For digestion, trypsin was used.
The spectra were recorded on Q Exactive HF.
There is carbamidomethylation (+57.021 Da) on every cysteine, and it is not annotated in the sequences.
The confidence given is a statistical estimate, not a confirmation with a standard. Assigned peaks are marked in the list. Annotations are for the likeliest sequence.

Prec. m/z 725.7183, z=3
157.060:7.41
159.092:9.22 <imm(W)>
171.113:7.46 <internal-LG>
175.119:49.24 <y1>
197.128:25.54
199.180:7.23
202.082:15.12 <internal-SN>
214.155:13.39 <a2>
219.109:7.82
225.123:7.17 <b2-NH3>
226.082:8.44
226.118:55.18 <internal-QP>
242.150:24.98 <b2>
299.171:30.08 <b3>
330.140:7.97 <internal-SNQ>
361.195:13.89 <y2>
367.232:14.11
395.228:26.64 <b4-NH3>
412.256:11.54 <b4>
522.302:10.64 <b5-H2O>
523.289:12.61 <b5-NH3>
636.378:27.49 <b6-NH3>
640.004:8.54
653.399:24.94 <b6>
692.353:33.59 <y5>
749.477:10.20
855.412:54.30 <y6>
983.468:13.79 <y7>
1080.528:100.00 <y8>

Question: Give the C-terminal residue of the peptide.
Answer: Arginine (R).

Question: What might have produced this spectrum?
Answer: QLGIQLISNQPQYSMLWR
How sure: 99%
Close rivals: none found

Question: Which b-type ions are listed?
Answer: b2, b3, b4 and b6.

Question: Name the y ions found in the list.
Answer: y1, y2, y5, y6, y7 and y8.

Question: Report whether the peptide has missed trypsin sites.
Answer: Zero missed sites.